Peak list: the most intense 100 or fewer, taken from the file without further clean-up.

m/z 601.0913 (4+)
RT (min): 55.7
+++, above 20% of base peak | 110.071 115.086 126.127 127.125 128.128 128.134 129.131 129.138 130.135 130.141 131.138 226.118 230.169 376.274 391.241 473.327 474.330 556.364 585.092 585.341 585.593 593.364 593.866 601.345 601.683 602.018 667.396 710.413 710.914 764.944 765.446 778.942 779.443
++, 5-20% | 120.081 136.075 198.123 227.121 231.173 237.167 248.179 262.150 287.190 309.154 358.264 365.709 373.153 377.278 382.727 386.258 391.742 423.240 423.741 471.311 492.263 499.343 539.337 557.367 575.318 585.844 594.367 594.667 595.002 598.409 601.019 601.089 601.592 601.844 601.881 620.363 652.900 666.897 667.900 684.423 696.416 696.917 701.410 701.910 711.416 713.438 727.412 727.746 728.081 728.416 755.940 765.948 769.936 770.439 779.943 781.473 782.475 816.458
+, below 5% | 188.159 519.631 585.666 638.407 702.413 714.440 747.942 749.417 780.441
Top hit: [TMT6plex]-GVIVDK[TMT6plex]DFSHPQM[Oxidation]PK[TMT6plex] (firm, 99%)
PTMs: a TMT 6/10/11-plex tag on the N-terminus, a TMT 6/10/11-plex tag on K6, oxidation on M13 and a TMT 6/10/11-plex tag on K15; Molecular formula: C100[13C]12H180N23[15N]3O29S; Precursor error: -3.4 ppm; Matched intensity: 78%; Backbone bonds with an ion: 12 of 14; Residues the ladder does not order: K6-D7, P11-Q12
Ion assignments:
- immonium H, 110.071
- immonium F, 120.081
- reporter, 126.127
- reporter, 127.125
- reporter, 128.128
- reporter, 128.134
- reporter, 129.131
- reporter, 129.138
- reporter, 130.135
- reporter, 130.141
- reporter, 131.138
- int PQ-CO, 198.123
- int PQ, 226.118
- int PQ+i, 227.121
- intact tag, 230.169
- intact tag+i, 231.173
- y2(2+), 237.167
- b1, 287.190
- a2, 358.264
- int PQM[Oxidation], 373.153
- y1, 376.274
- y1+i, 377.278
- b2, 386.258
- y5-CH4SO(2+), 391.241
- y5-CH4SO(2+)+i, 391.742
- y5(2+), 423.240
- y5(2+)+i, 423.741
- y2, 473.327
- y2+i, 474.330
- b3, 499.343
- b10(3+), 519.631
- y3-CH4SO, 556.364
- y3-CH4SO+i, 557.367
- p-CH4SO(4+), 585.092
- p-CH4SO(4+)+i, 585.341
- p-CH4SO(4+)+2i, 585.593
- p-CH4SO(4+)+3i, 585.844
- b7(2+), 593.364
- b7(2+)+i, 593.866
- b7(2+)+2i, 594.367
- b12(3+), 594.667
- b12(3+)+i, 595.002
- b4, 598.409
- p(4+), 601.089
- y3, 620.363
- b8(2+), 666.897
- b8(2+)+i, 667.396
- b8(2+)+2i, 667.900
- y4-CH4SO, 684.423
- b9-H2O(2+), 701.410
- b9-H2O(2+)+i, 701.910
- b9-H2O(2+)+2i, 702.413
- b9(2+), 710.413
- b9(2+)+i, 710.914
- b9(2+)+2i, 711.416
- b5, 713.438
- b5+i, 714.440
- b10-H2O(2+), 769.936
- b10-H2O(2+)+i, 770.439
- b10(2+), 778.942
- b10(2+)+i, 779.443
- b10(2+)+2i, 779.943
- b10(2+)+3i, 780.441
- y5-CH4SO, 781.473
- y5-CH4SO+i, 782.475

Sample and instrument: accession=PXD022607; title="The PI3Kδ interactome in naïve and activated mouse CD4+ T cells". Sample from Mus musculus. Experimental condition: material: CD4+ T cell blasts; extract: streptavidin affinity purification; mixed: p110δ-AviTag vs control pull-down, unstimulated vs TCR-stimulated. Proteolytic enzyme: trypsin. Run on Q Exactive Plus, fragmented with HCD.